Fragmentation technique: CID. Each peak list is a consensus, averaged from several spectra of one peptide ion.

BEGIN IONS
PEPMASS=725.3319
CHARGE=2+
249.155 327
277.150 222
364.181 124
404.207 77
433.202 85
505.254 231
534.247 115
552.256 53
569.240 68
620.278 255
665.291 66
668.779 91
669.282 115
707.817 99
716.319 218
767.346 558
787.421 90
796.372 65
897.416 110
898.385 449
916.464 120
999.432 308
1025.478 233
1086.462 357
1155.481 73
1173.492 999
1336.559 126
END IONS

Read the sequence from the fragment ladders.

Charge 2+ and m/z 725.3319 put the neutral mass of the precursor at 1448.649 Da.

y ions: C-terminus first, starting mass water plus a proton (19.018):
y ion 404.207: +385.189 = a gap that this step does not resolve
y ion 505.254: +101.047 = T
y ion 620.278: +115.024 = D
y ion 767.346: +147.068 = F
y ion 898.385: +131.039 = M
y ion 999.432: +101.047 = T
y ion 1086.462: +87.030 = S
y ion 1173.492: +87.030 = S
y ion 1336.559: +163.067 = Y
Delta mass, final y ion to intact peptide (MH+): 113.10 = L/I

b ions in order from the N-terminus, measured from a proton (1.007):
b2 277.150: +276.143 = tentatively L/I + Y, order unknown
b3 364.181: +87.031 = S
b5 552.256: +188.075 = tentatively G + M, or S + T, order unknown

Partial sequence: LYSSTMFDT{385.189}. L = Leu or Ile.

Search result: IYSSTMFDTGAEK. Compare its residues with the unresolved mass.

385.189: GAEK, 385.196 by calculation
The whole peptide comes to 1448.649 Da, against 1448.649 measured.

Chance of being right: 99%
Marked peaks: 404.207 (y4), 505.254 (y5), 620.278 (y6), 767.346 (y7), 898.385 (y8), 999.432 (y9), 1086.462 (y10), 1173.492 (y11), 1336.559 (y12), 668.779 (y12++), 277.150 (b2), 364.181 (b3), 552.256 (b5), 1155.481 (y11-H2O), 433.202 (b4-H2O), 534.247 (b5-H2O), 665.291 (b6-H2O), 249.155 (a2), 716.319 (parent-H2O++), 669.282 (y12++ isotope)